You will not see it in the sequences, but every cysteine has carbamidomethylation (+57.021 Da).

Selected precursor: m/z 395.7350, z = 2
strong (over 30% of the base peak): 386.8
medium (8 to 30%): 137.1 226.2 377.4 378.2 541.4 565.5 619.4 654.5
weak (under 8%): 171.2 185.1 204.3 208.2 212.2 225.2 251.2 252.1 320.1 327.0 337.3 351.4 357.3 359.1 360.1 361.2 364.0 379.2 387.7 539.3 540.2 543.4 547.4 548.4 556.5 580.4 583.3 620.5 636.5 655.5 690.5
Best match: K(+8)ADIEAK(+8) 0.95
Mass error: -1.6 ppm; Bond coverage: 3 of 6; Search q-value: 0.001; Precursor neutral mass: 789.455 Da; Residues whose order the peaks leave open: D3-E5, A6-K7
Assignments: y1-H2O 137.1, y2 226.2, y3-H2O 337.3, p-H2O(2+) 386.8, b5-H2O 547.4, b5 565.5, y5 583.3, b6-NH3 619.4, y6 654.5, y6 M+1 655.5

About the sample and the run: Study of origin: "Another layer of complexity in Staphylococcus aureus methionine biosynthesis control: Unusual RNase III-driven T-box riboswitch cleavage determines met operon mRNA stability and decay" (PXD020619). The sample derives from Staphylococcus aureus subsp. aureus str. Newman. Proteolytic enzyme: trypsin. Note that fragmentation was by CID. Low-resolution MS/MS; allow 0.5 m/z on fragment masses.